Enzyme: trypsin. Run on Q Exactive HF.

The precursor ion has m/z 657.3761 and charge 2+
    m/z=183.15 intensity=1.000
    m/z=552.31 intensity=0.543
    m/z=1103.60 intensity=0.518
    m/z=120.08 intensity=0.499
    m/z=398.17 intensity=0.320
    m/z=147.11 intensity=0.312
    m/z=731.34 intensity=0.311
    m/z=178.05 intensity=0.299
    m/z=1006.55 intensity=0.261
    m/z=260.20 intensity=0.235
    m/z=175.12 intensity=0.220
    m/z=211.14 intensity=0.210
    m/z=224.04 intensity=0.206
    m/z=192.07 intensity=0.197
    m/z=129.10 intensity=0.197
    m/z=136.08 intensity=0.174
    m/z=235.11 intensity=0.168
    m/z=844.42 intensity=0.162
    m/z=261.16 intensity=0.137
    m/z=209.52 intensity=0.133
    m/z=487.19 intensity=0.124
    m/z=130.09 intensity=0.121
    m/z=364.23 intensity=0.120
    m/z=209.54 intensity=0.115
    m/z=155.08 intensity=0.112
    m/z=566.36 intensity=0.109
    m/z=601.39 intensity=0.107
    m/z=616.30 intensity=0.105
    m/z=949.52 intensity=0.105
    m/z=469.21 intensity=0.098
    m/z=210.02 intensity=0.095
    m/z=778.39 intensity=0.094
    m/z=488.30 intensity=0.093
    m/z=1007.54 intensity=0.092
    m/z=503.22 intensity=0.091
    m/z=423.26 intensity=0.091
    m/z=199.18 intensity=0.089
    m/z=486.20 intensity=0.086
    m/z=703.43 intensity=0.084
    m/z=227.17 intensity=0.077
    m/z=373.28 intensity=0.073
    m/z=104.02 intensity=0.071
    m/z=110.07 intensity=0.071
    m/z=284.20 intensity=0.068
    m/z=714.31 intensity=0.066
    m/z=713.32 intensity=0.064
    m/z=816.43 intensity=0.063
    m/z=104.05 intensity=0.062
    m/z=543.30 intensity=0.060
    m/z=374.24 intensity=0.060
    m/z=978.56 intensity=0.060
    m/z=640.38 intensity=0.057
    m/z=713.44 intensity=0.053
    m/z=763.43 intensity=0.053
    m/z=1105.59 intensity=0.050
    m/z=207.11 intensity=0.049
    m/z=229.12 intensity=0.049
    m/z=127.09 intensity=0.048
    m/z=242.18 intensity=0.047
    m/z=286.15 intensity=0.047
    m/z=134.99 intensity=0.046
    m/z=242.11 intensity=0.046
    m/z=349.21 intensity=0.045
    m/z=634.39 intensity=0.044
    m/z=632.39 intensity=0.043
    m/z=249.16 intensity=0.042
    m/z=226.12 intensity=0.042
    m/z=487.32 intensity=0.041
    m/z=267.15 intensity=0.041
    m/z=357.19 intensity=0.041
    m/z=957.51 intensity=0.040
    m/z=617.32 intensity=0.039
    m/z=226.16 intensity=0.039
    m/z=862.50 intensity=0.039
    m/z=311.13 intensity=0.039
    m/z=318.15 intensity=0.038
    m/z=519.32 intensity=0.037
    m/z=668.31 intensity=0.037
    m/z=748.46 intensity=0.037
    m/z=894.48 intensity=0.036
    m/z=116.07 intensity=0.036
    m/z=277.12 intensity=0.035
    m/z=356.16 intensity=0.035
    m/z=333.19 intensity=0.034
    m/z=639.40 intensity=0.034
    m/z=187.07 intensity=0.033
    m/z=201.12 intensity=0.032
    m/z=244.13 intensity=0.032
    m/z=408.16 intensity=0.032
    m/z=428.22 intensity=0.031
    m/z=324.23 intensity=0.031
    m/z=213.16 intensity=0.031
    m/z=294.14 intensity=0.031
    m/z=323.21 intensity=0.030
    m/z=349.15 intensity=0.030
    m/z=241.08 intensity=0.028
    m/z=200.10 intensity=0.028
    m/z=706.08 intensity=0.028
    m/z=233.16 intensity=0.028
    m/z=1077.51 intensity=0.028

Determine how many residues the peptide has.
Its length is 12 residues.

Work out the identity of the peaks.
147.11 is y1, 260.20 is y2, 373.28 is y3, 488.30 is y4, 601.39 is y5, 748.46 is y6, 862.50 is y7, 949.52 is y8, 1006.55 is y9, 1103.60 is y10, 552.31 is y10(2+), 211.14 is b2, 129.10 is y1-18, 130.09 is y1-17, 242.18 is y2-18, 543.30 is y10-18(2+), 183.15 is a2, 242.11 is internal PGS, 349.15 is internal SNF, 356.16 is internal PGSN, 503.22 is internal PGSNF, 616.30 is internal PGSNFI, 120.08 is imm. F

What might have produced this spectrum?
  PIPGSNFIDILK | 99%

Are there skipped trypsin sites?
No.

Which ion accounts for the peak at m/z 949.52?
The ion y8 accounts for m/z 949.52: the last 8 residues (SNFIDILK), charge 1+.